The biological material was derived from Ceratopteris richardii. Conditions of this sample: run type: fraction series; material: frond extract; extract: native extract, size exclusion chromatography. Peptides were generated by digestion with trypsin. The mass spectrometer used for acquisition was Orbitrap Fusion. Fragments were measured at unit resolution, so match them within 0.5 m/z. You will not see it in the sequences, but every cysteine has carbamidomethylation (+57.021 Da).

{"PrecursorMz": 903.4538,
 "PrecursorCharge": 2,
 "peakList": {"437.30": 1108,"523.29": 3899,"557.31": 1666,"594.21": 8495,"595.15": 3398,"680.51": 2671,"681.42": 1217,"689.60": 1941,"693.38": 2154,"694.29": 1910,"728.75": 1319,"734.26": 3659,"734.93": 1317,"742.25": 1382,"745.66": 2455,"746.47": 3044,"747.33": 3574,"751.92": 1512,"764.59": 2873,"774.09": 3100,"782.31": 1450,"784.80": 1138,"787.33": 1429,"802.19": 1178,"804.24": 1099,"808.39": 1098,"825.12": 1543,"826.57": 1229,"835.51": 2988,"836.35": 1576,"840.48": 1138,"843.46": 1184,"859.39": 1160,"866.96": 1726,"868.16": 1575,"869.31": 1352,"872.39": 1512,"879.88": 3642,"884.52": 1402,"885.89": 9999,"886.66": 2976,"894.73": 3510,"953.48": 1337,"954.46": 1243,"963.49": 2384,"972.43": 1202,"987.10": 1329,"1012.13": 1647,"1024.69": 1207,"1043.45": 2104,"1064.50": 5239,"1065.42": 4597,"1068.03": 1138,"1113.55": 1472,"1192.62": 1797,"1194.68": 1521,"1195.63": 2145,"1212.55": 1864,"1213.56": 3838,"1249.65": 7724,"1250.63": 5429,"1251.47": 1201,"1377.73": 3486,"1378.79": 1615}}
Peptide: LESVQGQTQAAVASSSSR
Certainty: very strong, 99%
Molecular formula: C72H124N24O30 | Precursor mass error: +0.8 ppm | Explained intensity: 43% | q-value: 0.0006 | Source protein: Adenylyl cyclase-associated protein (KP509_29G076200, A0A8T2R8B0)
Peak assignments:
523.29 y5
557.31 b5
594.21 y6
595.15 y6 isotope
689.60 y14^2
693.38 y7
835.51 y9
836.35 y9 isotope
843.46 b8
894.73 precursor-H2O^2
953.48 b9-H2O
963.49 y10
1064.50 y11
1113.55 b11
1192.62 y12
1194.68 b12-H2O
1195.63 b12-NH3
1212.55 b12
1249.65 y13
1250.63 y13 isotope
1377.73 y14
1378.79 y14 isotope